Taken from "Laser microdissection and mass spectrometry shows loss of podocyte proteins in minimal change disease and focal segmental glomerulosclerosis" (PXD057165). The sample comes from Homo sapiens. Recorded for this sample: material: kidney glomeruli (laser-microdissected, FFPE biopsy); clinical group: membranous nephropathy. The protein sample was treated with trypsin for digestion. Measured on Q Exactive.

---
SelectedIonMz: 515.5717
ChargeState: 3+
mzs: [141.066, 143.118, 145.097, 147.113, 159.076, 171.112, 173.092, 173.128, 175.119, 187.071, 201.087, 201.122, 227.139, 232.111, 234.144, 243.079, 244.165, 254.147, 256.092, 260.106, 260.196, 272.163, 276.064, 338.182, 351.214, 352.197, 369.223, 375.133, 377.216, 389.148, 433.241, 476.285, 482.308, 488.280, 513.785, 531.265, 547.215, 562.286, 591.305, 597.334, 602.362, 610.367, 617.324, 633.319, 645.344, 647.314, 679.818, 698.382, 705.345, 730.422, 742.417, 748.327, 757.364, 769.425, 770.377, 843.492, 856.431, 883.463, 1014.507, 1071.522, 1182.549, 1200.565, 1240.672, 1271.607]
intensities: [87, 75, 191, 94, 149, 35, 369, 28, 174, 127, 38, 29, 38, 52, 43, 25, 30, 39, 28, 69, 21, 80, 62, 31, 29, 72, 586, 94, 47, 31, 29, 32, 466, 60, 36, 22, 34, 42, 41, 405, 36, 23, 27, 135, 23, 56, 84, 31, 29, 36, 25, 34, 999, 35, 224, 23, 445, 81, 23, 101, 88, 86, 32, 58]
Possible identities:
- GESAEGMLHAEAQSK | almost certain, 99%
PTMs: none
Explained intensity: 27%
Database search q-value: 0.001
Species: Homo sapiens
Labelled peaks:
ion	m/z
y3-NH3++	173.092
y7	770.377
a2	159.076
y6	633.319
b2	187.071
y10	1071.522
y1	147.113
y11-H2O	1182.549
y11	1200.565
y13++	679.818
y8	883.463
y12	1271.607
y2	234.144
y5	562.286
AEGM internal	389.148
y4	433.241
b3-H2O	256.092
y9	1014.507